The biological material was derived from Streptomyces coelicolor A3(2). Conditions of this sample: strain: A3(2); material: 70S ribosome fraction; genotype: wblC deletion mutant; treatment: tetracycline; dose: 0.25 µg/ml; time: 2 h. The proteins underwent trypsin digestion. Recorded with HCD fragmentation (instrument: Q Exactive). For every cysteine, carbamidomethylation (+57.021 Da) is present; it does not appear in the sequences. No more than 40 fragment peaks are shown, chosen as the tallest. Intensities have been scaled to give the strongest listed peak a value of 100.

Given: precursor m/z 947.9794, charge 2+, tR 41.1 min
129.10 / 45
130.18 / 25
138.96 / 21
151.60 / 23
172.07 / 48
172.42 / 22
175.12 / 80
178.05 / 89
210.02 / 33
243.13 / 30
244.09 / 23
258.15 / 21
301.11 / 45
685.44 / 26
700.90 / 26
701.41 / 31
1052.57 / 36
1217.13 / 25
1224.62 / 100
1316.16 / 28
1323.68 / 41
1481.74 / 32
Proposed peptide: GNEISAVGDTHEVALVQR
Estimated confidence: fairly confident
Matched intensity: 52%
Backbone bonds with an ion: 8 of 17
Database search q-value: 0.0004
From protein: PhoH-like protein (SCO2532, Q9L2L5)
Location: 54-71
Organism: Streptomyces coelicolor
Observed mass: 1893.944 Da
Order not shown by the fragments: G1-N2, S5-A6, G8-D9, T10-E12, V13-Q17
Assignments: 172.07 = b2; 175.12 = y1; 243.13 = internal-EI; 301.11 = b3; 685.44 = y6; 1052.57 = y9; 1224.62 = y11; 1323.68 = y12; 1481.74 = y14